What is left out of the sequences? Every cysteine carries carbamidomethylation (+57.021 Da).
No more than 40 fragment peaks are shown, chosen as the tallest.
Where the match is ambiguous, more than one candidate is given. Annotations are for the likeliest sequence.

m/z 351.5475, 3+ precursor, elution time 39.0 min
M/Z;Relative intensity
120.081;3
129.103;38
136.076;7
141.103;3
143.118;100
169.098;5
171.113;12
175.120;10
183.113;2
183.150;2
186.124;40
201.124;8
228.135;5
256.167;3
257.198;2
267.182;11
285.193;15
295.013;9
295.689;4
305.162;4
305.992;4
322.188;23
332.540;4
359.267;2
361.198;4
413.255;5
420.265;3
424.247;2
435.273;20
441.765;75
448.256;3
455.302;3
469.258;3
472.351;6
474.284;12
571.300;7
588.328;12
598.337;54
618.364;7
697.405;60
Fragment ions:
y1+ +R: 175.120
y2+ +F: 322.188
y3+ +I: 435.273
y4+ +Y: 598.337
y5+ +V: 697.405
y6++ +K: 413.255
y7++ +G: 441.765
y8+++ +I: 332.540
b2+ +GI: 171.113
b3+ +G: 228.135
b5+ +KV: 455.302
b6+ +Y: 618.364
y2-NH3+: 305.162
a2+: 143.118
int GK: 186.124
int GKV: 285.193
int GKVY: 448.256
imm F: 120.081
imm Y: 136.076
Matches:
* GIGKVYIFR (confidence 0.99)
Mods: none | Elemental formula: C51H81N13O11 | Calculated monoisotopic mass: 1051.6179 Da | Protein: Integrin alpha-9 (ITGA9, Q13797) | Protein positions: 273-281 | Measured neutral mass: 1051.621 Da | Order taken from the database: none

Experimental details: The sample material stems from Homo sapiens. Protein digestion was performed with trypsin. Ions fragmented via HCD.